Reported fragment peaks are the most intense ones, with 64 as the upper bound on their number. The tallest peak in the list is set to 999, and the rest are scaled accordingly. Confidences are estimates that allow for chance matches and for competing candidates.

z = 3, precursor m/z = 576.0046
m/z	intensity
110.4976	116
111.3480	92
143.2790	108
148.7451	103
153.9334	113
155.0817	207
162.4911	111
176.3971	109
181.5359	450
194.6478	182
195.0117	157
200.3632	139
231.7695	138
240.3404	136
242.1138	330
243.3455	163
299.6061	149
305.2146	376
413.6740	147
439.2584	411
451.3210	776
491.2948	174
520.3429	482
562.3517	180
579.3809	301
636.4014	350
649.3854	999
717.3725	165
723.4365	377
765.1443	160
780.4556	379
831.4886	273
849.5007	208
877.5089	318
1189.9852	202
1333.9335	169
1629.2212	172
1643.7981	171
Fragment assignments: y1 +K(tmtpro) 451.3210 | y2 +Q 579.3809 | y3 +G 636.4014 | y4 +S 723.4365 | y5 +G 780.4556 | y6 +P 877.5089 | y6²⁺ 439.2584 | b2 +SK(tmtpro) 520.3429 | b3 +E 649.3854 | b5 +LS 849.5007 | y2-NH3 562.3517 | b5-H2O 831.4886 | int PG 155.0817 | int SPG 242.1138 | intact tag 305.2146
Putative peptide: SK(tmtpro)ELSPGSGQK(tmtpro) (0.99)
Modifications: a TMTpro tag on K2 and a TMTpro tag on K11
Theoretical neutral mass: 1724.9918 Da
Explained intensity: 62%
Species: Mus musculus
Residues whose order the peaks leave open: S1-K2, L4-S5

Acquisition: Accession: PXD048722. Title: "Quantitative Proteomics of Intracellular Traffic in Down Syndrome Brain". The sample was sourced from Mus musculus. Conditions of this sample: strain: Ts65Dn x B6C3F1 offspring; material: cerebral cortex synaptic fraction; extract: Triton-insoluble synaptic fraction. The protease here was trypsin. Source instrument: Orbitrap Fusion.